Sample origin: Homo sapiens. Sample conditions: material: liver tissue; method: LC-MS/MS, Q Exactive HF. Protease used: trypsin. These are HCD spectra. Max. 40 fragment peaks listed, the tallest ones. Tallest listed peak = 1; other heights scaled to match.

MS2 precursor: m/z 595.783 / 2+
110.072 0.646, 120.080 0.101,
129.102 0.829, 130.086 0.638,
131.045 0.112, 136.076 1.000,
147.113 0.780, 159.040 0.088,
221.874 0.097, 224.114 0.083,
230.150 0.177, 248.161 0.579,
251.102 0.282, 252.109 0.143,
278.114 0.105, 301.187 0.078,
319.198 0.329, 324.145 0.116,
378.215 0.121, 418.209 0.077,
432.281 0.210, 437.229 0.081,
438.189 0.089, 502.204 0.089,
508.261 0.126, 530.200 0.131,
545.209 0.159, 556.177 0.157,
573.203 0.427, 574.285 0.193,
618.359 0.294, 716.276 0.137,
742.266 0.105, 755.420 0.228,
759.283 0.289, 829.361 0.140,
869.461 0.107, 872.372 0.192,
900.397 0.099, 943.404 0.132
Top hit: [+43.0058]-DYNHWLATK
Conf.: firm, 99%
Close rivals: none
Molecular formula: C54H75N15O16
Share of listed intensity explained: 85%
Bonds covered: 8 of 8
Protein match: Carbamoyl-phosphate synthase [ammonia], mitochondrial (CPS1, P31327)
Taxon: Homo sapiens
Measured neutral mass: 1189.551 Da
Order not fixed by the main ion series: none
What each peak is:
110.072 0.646 H immonium, 120.080 0.101 unknown,
129.102 0.829 y1-H2O, 130.086 0.638 y1-NH3,
131.045 0.112 a1, 136.076 1.000 Y immonium,
147.113 0.780 y1, 159.040 0.088 b1,
221.874 0.097 unknown, 224.114 0.083 int NH-CO,
230.150 0.177 y2-H2O, 248.161 0.579 y2,
251.102 0.282 unknown, 252.109 0.143 int NH,
278.114 0.105 int YN, 301.187 0.078 y3-H2O,
319.198 0.329 y3, 324.145 0.116 int HW,
378.215 0.121 y6²⁺, 418.209 0.077 unknown,
432.281 0.210 y4, 437.229 0.081 int HWL,
438.189 0.089 int NHW, 502.204 0.089 unknown,
508.261 0.126 unknown, 530.200 0.131 unknown,
545.209 0.159 a4, 556.177 0.157 b4-NH3,
573.203 0.427 b4, 574.285 0.193 unknown,
618.359 0.294 y5, 716.276 0.137 unknown,
742.266 0.105 b5-NH3, 755.420 0.228 y6,
759.283 0.289 b5, 829.361 0.140 unknown,
869.461 0.107 y7, 872.372 0.192 b6,
900.397 0.099 unknown, 943.404 0.132 b7